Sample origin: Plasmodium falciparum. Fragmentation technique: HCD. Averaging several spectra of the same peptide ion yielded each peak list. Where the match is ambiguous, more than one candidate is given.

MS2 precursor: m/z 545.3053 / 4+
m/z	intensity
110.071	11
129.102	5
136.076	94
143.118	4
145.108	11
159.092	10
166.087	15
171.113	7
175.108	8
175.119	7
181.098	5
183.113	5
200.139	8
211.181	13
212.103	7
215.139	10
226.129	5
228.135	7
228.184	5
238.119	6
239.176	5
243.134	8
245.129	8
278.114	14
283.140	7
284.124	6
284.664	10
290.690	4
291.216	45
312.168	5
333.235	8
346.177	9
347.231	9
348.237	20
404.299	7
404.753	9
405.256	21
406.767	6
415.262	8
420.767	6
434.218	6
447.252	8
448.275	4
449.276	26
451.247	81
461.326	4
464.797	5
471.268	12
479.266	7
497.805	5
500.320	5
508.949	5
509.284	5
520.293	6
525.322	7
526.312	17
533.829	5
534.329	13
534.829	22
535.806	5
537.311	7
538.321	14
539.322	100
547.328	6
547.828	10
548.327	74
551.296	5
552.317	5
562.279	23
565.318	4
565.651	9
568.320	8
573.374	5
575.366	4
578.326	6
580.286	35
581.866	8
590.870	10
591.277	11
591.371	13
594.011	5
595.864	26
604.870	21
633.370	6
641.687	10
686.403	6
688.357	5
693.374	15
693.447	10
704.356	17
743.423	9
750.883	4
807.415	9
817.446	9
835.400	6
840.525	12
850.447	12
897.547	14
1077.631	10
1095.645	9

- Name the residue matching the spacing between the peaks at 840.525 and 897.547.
  The two peaks differ by 57.022; this matches glycine (G), residue mass 57.021.

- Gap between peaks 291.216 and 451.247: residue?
  A difference of 160.031 is observed; it matches cysteine (C) with carbamidomethylation, residue mass 160.031.

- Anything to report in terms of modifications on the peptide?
  Yes, as follows: an iTRAQ 4-plex tag on the N-terminus, an iTRAQ 4-plex tag on K1, carbamidomethylation on C13 and an iTRAQ 4-plex tag on K14.

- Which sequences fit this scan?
  - [+144.1021]-K[+144.1021]YIFGPTIYNLEC[+57.0215]K[+144.1021] (prob. 0.99)

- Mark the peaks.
  136.076 (immonium Y), 145.108 (intact tag), 200.139 (internal-NL-CO), 215.139 (internal-TI), 226.129 (y2²⁺), 228.135 (internal-NL), 243.134 (internal-LE), 278.114 (internal-YN), 290.690 (b2²⁺), 291.216 (y1), 347.231 (b3²⁺), 420.767 (b4²⁺), 434.218 (y2-NH3), 449.276 (b5²⁺), 451.247 (y2), 497.805 (b6²⁺), 539.322 (b7-H2O²⁺), 548.327 (b7²⁺), 562.279 (y3-H2O), 580.286 (y3), 595.864 (b8-H2O²⁺), 604.870 (b8²⁺), 686.403 (b9²⁺), 693.374 (y4), 743.423 (b10²⁺), 807.415 (y5), 840.525 (b4), 897.547 (b5), 1077.631 (b7-H2O), 1095.645 (b7)

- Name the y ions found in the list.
  y1, y2, y3, y4 and y5.

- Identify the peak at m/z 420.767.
  The peak at m/z 420.767 is assigned to b4²⁺, which represents the first 4 residues (KYIF), charge 2+.

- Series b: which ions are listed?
  b2, b3, b4, b5, b6, b7, b8, b9 and b10.